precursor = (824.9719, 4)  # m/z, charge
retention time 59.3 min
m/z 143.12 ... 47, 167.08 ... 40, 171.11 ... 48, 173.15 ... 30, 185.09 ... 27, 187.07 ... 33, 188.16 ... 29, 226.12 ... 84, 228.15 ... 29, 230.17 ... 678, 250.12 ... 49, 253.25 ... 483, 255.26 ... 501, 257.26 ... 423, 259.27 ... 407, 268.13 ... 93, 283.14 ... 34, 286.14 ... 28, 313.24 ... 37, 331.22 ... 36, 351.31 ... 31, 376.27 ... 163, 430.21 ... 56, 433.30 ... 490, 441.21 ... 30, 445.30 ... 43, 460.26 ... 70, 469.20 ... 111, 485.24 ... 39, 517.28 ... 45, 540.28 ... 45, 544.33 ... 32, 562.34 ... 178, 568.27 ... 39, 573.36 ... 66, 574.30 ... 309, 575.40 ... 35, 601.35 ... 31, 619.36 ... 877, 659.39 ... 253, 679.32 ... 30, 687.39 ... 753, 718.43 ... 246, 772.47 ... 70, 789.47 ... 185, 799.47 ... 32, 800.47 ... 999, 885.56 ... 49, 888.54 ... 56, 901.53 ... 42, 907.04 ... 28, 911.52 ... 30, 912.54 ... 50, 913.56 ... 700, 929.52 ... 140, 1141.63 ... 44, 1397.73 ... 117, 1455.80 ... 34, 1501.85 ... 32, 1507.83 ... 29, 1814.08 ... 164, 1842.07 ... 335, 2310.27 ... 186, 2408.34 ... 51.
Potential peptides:
- [+229.1629]-TEGGILLPSTAQSK[+229.1629]PQGGEVVAVGEGK[+229.1629]: 99%
Modifications: a TMT 6/10/11-plex tag on the N-terminus, a TMT 6/10/11-plex tag on K14 and a TMT 6/10/11-plex tag on K27 | Elemental formula: C136[13C]12H249N34[15N]3O46 | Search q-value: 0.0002 | Protein match: 20 kDa chaperonin, chloroplastic (KIW84_013778, A0A9D5GY82) | Protein's organism: Pisum sativum | Observed mass: 3295.858 Da | Order not fixed by the main ion series: P8-K14, P15-E19
Explained peaks: 376.27 -> y1, 433.30 -> y2, 562.34 -> y3, 619.36 -> y4, 718.43 -> y5, 789.47 -> y6, 888.54 -> y7, 1455.80 -> y13, 331.22 -> b1, 460.26 -> b2, 517.28 -> b3, 574.30 -> b4, 687.39 -> b5, 800.47 -> b6, 913.56 -> b7, 1842.07 -> b14, 2310.27 -> b19, 544.33 -> y3-H2O, 601.35 -> y4-H2O, 912.54 -> b14-H2O^2, 659.39 -> a5, 772.47 -> a6, 885.56 -> a7, 1814.08 -> a14, 143.12 -> internal-GI-CO, 167.08 -> internal-PS-H2O, 171.11 -> internal-GI, 185.09 -> internal-PS, 187.07 -> internal-EG, 226.12 -> internal-PQ, 268.13 -> internal-PST-H2O, 283.14 -> internal-PQG, 286.14 -> internal-PST, 445.30 -> internal-SK[+229.1629], 469.20 -> internal-PQGGE, 485.24 -> internal-PSTAQ, 568.27 -> internal-PQGGEV, 573.36 -> internal-QSK[+229.1629], 230.17 -> cleaved tag

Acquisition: Taxonomy: Lathyrus oleraceus subsp. oleraceus. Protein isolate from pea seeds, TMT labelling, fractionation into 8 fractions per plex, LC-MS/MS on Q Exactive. Sample details: material: seed protein isolate. Proteins were proteolysed with trypsin. MS/MS acquired on Q Exactive.